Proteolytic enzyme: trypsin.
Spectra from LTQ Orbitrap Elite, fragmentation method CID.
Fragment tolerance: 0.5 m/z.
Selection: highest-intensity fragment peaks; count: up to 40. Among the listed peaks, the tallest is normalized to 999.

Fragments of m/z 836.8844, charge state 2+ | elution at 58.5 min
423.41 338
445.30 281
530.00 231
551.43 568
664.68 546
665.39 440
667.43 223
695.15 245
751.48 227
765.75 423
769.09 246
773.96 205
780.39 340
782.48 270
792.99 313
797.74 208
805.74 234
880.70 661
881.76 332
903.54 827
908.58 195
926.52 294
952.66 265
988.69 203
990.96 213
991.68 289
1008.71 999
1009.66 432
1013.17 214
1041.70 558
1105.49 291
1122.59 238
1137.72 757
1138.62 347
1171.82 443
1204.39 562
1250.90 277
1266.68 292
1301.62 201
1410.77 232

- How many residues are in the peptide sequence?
  14 amino acid residues.

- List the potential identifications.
  DM[Oxidation]C[Carbamidomethyl]LEQDTLGSFLK (very likely)

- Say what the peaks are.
  y5 (551.43) | y6 (664.68) | y7 (765.75) | y8 (880.70) | y9 (1008.71) | y10 (1137.72) | y11 (1250.90) | y12 (1410.77) | b3 (423.41) | b5 (665.39) | b7 (908.58) | b9 (1122.59) | b11 (1266.68) | b9-NH3 (1105.49) | y9-NH3 or b8-H2O (991.68) | y8 iso1 (881.76) | y9 iso1 (1009.66) | y10 iso1 (1138.62)

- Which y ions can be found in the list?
  y5, y6, y7, y8, y9, y10, y11 and y12.